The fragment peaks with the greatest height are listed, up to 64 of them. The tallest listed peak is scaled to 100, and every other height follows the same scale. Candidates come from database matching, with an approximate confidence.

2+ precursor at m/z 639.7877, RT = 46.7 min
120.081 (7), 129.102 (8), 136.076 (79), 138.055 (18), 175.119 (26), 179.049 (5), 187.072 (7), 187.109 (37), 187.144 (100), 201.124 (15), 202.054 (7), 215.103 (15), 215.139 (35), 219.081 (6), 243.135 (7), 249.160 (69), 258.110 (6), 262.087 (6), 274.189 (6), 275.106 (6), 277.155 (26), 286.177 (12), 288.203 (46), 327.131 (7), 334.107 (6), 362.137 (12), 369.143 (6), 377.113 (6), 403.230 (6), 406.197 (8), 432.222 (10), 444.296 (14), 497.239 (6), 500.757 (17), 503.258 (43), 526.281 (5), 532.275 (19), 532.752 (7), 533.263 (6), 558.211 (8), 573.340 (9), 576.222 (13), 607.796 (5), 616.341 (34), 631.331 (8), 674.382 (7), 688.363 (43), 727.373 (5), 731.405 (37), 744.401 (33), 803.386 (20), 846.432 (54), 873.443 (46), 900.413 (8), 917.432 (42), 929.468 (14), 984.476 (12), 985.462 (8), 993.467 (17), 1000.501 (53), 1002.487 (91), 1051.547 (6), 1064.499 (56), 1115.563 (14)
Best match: DVM[+15.9949]NDGVEDLR (0.99)
Modified residues: oxidation on M3
Chemical formula: C50H83N15O22S
Theoretical neutral mass: 1277.5558 Da
Precursor mass error: +4.0 ppm
Bond coverage: 8 of 10
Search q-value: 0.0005
Species: Danio rerio
Cleavage: one end was not made by the enzyme
Order not fixed by the main ion series: D1-V2, G6-V7
Identified fragments:
175.119 → y1
187.109 → a2
215.103 → b2
288.203 → y2
362.137 → b3
377.113 → internal M[+15.9949]ND
403.230 → y3
532.275 → y4
688.363 → y6
803.386 → y7
900.413 → y8-NH3
917.432 → y8

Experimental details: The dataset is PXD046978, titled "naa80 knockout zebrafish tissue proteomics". Sampled organism(s): Danio rerio. Experimental condition: material: gut; genotype: wild type. Enzyme: trypsin. The fragmentation method was HCD, and the measurements were made on Orbitrap Exploris 480.